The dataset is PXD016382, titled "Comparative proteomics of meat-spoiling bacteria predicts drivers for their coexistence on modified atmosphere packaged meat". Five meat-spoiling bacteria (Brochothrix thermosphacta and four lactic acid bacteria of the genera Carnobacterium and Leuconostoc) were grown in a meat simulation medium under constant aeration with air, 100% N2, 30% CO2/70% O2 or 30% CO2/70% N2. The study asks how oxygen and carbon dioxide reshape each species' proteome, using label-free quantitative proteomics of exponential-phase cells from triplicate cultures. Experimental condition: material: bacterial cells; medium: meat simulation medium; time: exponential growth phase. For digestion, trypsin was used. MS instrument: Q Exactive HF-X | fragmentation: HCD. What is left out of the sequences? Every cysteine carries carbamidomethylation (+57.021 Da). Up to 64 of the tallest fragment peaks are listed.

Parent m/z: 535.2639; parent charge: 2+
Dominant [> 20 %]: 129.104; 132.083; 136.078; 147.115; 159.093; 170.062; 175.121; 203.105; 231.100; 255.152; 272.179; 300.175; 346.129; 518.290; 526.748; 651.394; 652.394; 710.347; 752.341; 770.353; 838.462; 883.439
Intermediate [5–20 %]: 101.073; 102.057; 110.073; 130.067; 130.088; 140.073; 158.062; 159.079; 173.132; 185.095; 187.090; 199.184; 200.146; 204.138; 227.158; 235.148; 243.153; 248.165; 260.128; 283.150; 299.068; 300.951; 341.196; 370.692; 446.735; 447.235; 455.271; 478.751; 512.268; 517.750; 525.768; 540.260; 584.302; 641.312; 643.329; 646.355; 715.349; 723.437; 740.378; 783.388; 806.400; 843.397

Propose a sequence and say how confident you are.
  WLEENGHGK (0.99)

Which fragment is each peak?
147.12 is y1; 204.14 is y2; 341.20 is y3; 512.27 is y5; 641.31 is y6; 770.35 is y7; 883.44 is y8; 300.18 is b2; 129.10 is y1-H2O; 130.09 is y1-NH3; 752.34 is y7-H2O; 540.26 is b4-H2O; 272.18 is a2; 526.75 is precursor-NH3++; 102.06 is imm. E; 110.07 is imm. H; 159.09 is imm. W

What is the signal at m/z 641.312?
m/z 641.312 is labelled y6, which refers to the last 6 residues (ENGHGK), charge 1+.

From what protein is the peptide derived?
Leucine--tRNA ligase (leuS, A0AAW9K734, Carnobacterium maltaromaticum), residues 397 to 405.

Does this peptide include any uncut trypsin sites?
No, none.

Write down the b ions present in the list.
b2.